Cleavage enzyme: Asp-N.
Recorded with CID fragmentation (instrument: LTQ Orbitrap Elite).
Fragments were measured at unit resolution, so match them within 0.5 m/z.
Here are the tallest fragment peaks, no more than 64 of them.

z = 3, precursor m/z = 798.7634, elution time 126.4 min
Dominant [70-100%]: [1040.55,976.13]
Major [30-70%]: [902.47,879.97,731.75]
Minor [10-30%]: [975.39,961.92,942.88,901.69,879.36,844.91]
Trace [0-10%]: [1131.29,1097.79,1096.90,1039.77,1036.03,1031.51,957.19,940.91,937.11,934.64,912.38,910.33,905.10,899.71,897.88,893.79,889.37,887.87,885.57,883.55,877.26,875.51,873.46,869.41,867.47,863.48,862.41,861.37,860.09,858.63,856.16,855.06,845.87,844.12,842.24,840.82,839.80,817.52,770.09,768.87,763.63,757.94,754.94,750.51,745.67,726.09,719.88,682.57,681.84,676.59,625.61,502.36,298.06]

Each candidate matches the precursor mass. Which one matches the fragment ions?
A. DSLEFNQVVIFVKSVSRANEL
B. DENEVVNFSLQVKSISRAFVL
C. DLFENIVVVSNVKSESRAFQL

DSLEFNQVVIFVKSVSRANEL, listed as A. Matching b and y ions: 10 for A, 1 for B and 1 for C.

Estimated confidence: very high
Fragment matches: 625.61 is y11^2; 681.84 is y12^2; 731.75 is y13^2 or y19^3; 875.51 is y8; 902.47 is y16^2; 975.39 is b17^2 or y17^2; 1031.51 is y18-NH3^2 or y18-H2O^2; 1040.55 is y18^2